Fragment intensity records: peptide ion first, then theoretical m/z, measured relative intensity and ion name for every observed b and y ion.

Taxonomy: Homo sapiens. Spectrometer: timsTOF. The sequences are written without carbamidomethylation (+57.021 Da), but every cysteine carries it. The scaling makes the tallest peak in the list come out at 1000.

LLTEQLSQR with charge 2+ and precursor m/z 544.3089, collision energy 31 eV
390.210: 288 (y3+),
503.294: 87 (y4+),
631.352: 216 (y5+),
760.395: 228 (y6+),
861.442: 1000 (y7+),
974.527: 264 (y8+)

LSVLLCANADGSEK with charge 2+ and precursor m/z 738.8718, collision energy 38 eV
300.192: 961 (b3+),
363.187: 1000 (y3+),
420.209: 549 (y4+),
606.273: 549 (y6+),
720.316: 549 (y7+),
791.353: 892 (y8+),
942.508: 392 (b9+),
951.384: 490 (y9+),
1064.468: 637 (y10+),
1177.552: 88 (y11+)

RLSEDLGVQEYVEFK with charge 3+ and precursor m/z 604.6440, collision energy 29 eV
423.224: 617 (y3+),
486.267: 798 (b4+),
522.292: 542 (y4+),
601.294: 277 (b5+),
685.356: 489 (y5+),
771.400: 1000 (b7+),
870.468: 500 (b8+),
942.457: 702 (y7+),
998.527: 798 (b9+),
1041.525: 575 (y8+)

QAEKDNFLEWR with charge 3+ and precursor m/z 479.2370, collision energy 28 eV
361.198: 462 (y2+),
490.235: 158 (y7++),
490.241: 1000 (y3+),
538.256: 299 (b9++),
554.283: 728 (y8++),
572.267: 397 (b5+),
603.325: 799 (y4+),
686.310: 141 (b6+),
750.393: 288 (y5+),
979.463: 212 (y7+)

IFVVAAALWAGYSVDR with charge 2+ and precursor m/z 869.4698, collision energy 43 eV
360.228: 638 (b3+),
459.297: 691 (b4+),
476.246: 1000 (y4+),
672.408: 681 (b7+),
785.492: 596 (b8+),
953.448: 489 (y8+),
1066.532: 436 (y9+),
1137.569: 458 (y10+),
1208.606: 521 (y11+),
1279.643: 436 (y12+)

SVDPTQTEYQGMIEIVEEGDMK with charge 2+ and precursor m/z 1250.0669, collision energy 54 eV
278.153: 560 (y2+),
302.135: 239 (b3+),
393.180: 604 (y3+),
450.202: 694 (y4+),
500.235: 351 (b5+),
579.244: 492 (y5+),
628.294: 731 (b6+),
708.287: 381 (y6+),
729.341: 507 (b7+),
807.355: 299 (y7+),
858.384: 306 (b8+),
1021.447: 1000 (b9+),
1049.482: 321 (y9+),
1149.506: 418 (b10+),
1162.566: 418 (y10+),
1337.568: 291 (b12+),
1350.628: 149 (y12+),
1478.687: 75 (y13+)

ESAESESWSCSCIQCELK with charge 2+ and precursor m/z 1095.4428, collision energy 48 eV
417.162: 750 (b4+),
633.236: 786 (b6+),
677.329: 1000 (y5+),
720.268: 583 (b7+),
790.413: 548 (y6+),
906.348: 607 (b8+),
950.443: 345 (y7+),
1037.475: 131 (y8+),
1197.506: 393 (y9+),
1284.538: 679 (y10+)

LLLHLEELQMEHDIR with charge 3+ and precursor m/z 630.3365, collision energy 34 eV
270.648: 521 (y4++),
288.203: 300 (y2+),
335.169: 484 (y5++),
340.259: 41 (b3+),
400.690: 300 (y6++),
403.230: 442 (y3+),
464.719: 392 (y7++),
477.318: 709 (b4+),
521.261: 530 (y8++),
540.289: 521 (y4+),
585.782: 369 (y9++),
590.402: 221 (b5+),
650.304: 300 (y10++),
669.331: 848 (y5+),
675.360: 484 (b11++),
706.846: 373 (y11++),
719.445: 230 (b6+),
775.375: 792 (y12++),
800.372: 1000 (y6+),
801.403: 83 (b13++),
831.917: 258 (y13++),
848.488: 636 (b7+),
888.459: 318 (y14++),
928.431: 309 (y7+),
961.572: 369 (b8+),
1041.515: 184 (y8+),
1089.630: 203 (b9+),
1299.600: 332 (y10+)

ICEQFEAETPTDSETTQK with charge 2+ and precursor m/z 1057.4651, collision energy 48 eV
275.171: 443 (y2+),
376.219: 430 (y3+),
403.165: 335 (b3+),
477.267: 715 (y4+),
531.223: 1000 (b4+),
606.309: 532 (y5+),
678.292: 785 (b5+),
693.341: 380 (y6+),
807.334: 310 (b6+),
808.368: 525 (y7+),
878.371: 418 (b7+),
1006.469: 500 (y9+),
1007.414: 386 (b8+),
1107.516: 456 (y10+),
1108.462: 165 (b9+),
1236.559: 386 (y11+),
1307.596: 310 (y12+),
1436.639: 127 (y13+)

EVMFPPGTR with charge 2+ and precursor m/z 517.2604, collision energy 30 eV
360.159: 1000 (b3+),
430.241: 708 (y4+),
527.294: 659 (y5+),
674.362: 768 (y6+),
701.333: 732 (b6+),
805.403: 646 (y7+),
904.471: 878 (y8+)

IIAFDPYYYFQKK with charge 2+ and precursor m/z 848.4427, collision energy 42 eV
227.175: 594 (b2+),
298.213: 1000 (b3+),
983.487: 531 (b8+),
1039.525: 422 (y7+),
1398.673: 336 (y10+),
1469.710: 203 (y11+)

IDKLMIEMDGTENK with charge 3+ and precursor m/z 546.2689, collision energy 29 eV
229.118: 188 (b2+),
261.156: 101 (y2+),
357.213: 222 (b3+),
357.715: 162 (b6++),
390.198: 86 (y3+),
422.236: 127 (b7++),
470.297: 188 (b4+),
487.756: 94 (b8++),
491.246: 228 (y4+),
518.734: 29 (y9++),
545.270: 151 (b9++),
548.267: 877 (y5+),
601.338: 726 (b5+),
663.294: 1000 (y6+),
704.844: 130 (y12++),
714.422: 274 (b6+),
762.358: 398 (y13++),
794.335: 608 (y7+),
843.464: 272 (b7+),
923.378: 442 (y8+),
1036.462: 64 (y9+),
1089.532: 17 (b9+),
1167.502: 80 (y10+),
1247.601: 104 (b11+),
1280.586: 94 (y11+)

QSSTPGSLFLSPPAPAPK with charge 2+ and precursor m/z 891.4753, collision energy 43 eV
404.178: 351 (b4+),
412.255: 520 (y4+),
580.345: 58 (y6+),
645.284: 117 (b7+),
677.398: 1000 (y7+),
758.368: 500 (b8+),
764.430: 175 (y8+),
877.514: 292 (y9+),
1018.520: 448 (b10+),
1024.583: 390 (y10+),
1378.773: 260 (y14+)

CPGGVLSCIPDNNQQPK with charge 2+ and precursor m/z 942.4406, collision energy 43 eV
315.112: 664 (b3+),
372.134: 393 (b4+),
471.202: 1000 (b5+),
500.283: 972 (y4+),
584.286: 794 (b6+),
671.318: 505 (b7+),
728.369: 280 (y6+),
831.349: 645 (b8+),
843.396: 729 (y7+),
940.448: 654 (y8+),
944.433: 794 (b9+),
1053.532: 290 (y9+),
1213.563: 458 (y10+),
1413.679: 178 (y12+)